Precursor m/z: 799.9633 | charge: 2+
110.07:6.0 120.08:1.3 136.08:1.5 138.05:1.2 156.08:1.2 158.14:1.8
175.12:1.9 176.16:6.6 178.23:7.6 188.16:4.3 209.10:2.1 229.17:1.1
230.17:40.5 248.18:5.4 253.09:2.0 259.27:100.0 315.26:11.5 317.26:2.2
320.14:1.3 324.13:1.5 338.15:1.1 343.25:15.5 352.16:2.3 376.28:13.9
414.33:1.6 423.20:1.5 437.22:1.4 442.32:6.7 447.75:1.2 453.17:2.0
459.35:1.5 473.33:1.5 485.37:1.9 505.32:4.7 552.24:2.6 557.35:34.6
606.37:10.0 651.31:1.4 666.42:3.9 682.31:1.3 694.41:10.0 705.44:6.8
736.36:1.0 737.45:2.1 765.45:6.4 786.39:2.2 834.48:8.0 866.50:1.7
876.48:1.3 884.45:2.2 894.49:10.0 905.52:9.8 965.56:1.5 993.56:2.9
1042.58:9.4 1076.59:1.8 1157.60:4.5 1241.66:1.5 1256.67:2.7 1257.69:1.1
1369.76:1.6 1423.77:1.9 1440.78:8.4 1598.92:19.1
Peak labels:
* 376.28 = y1
* 505.32 = y2
* 606.37 = y3
* 705.44 = y4
* 834.48 = y5
* 905.52 = y6
* 1042.58 = y7
* 1157.60 = y8
* 1256.67 = y9
* 343.25 = b1
* 442.32 = b2
* 557.35 = b3
* 694.41 = b4
* 765.45 = b5
* 894.49 = b6
* 447.75 = b6^2
* 993.56 = b7
* 876.48 = b6-H2O
* 1076.59 = b8-H2O
* 315.26 = a1
* 414.33 = a2
* 666.42 = a4
* 737.45 = a5
* 866.50 = a6
* 965.56 = a7
* 1598.92 = parent
* 209.10 = int. HA
* 253.09 = int. DH
* 320.14 = int. HAE-H2O
* 324.13 = int. DHA
* 338.15 = int. HAE
* 352.16 = int. VDH
* 423.20 = int. VDHA
* 437.22 = int. HAEV
* 453.17 = int. DHAE
* 110.07 = imm. H
* 230.17 = whole tag
Candidate: [TMT6plex]-IVDHAEVTEK[TMT6plex] [very strong]
Modifications: a TMT 6/10/11-plex tag on the N-terminus and a TMT 6/10/11-plex tag on K10
Precursor error: +2.5 ppm
Matched intensity: 61%
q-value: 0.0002
From protein: Ribosomal RNA small subunit methyltransferase A (rsmA, P37468)
Location: 40-49
Organism: Bacillus subtilis
Neutral mass: 1597.912 Da

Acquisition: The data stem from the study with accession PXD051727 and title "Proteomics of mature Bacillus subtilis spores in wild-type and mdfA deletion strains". Sample organism: Bacillus subtilis PY79. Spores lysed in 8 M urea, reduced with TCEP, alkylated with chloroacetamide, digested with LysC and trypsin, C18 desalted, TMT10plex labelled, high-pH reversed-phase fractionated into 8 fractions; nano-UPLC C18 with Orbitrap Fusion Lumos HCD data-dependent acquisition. The sample: strain: PY79; material: mature spores; extract: high pH reversed-phase peptide fraction; fraction: 2. Cleaved with trypsin.